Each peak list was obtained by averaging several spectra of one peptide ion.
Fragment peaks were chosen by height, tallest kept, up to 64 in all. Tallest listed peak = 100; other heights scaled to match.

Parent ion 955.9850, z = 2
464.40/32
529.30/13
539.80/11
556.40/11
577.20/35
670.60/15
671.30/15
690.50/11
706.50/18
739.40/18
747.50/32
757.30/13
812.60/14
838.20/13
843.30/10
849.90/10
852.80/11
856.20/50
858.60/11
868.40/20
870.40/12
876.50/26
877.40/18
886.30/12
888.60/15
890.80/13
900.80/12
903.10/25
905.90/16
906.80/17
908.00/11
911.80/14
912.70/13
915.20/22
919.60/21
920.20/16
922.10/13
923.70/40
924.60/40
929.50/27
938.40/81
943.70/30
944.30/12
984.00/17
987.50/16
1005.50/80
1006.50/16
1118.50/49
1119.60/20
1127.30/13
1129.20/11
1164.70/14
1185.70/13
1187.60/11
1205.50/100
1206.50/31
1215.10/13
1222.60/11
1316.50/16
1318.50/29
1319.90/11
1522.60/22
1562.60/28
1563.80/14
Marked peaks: 464.40 is y4; 577.20 is y5 +I; 690.50 is y6 +I; 747.50 is y7 +G; 876.50 is y8 +E; 1005.50 is y9 +E; 1118.50 is y10 +I; 1205.50 is y11 +S; 1318.50 is y12 +L; 1522.60 is y14 +GM[Oxidation]; 812.60 is y15^2 +T; 856.20 is y16^2 +S; 706.50 is b7; 1562.60 is b15; 987.50 is y9-H2O; 1187.60 is y11-H2O; 1316.50 is b13-H2O; 877.40 is y8+i; 1006.50 is y9+i; 1119.60 is y10+i; 1206.50 is y11+i
Best candidate: LSSTGM[Oxidation]LSIEEGIIDTTK (0.99)
Formula: C80H139N19O32S
Share of listed intensity explained: 47%

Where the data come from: Organism: Schizosaccharomyces pombe. Fragmentation method: CID. Fragment tolerance: 0.5 m/z.